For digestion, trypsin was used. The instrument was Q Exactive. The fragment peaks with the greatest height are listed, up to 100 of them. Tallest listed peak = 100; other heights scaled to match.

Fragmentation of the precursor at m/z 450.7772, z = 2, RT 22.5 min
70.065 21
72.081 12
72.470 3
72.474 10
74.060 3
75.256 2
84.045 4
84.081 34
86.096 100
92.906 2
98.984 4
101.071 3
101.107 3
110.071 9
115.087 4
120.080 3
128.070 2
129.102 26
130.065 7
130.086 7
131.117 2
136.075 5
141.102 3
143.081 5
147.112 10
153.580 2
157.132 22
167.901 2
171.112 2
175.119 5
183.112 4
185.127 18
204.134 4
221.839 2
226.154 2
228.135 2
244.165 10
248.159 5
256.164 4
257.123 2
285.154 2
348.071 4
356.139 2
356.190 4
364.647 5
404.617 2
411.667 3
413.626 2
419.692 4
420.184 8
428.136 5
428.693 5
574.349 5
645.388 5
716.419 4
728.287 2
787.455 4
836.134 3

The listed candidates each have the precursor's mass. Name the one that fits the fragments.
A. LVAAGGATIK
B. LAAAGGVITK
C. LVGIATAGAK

B, i.e. LAAAGGVITK. Counting the matched b and y ions gives 2 for A, 8 for B and 2 for C.

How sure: 0.99
Explained peaks:
72.081: V immonium
74.060: T immonium
84.081: K-NH3 immonium
86.096: L/I immonium
101.107: K immonium
115.087: AA-CO internal
129.102: y1-H2O
130.086: y1-NH3
143.081: AA internal
147.112: y1
157.132: a2
185.127: b2
248.159: y2
256.164: b3
257.123: AAGG internal
285.154: AGGV internal
574.349: y6
645.388: y7
716.419: y8
787.455: y9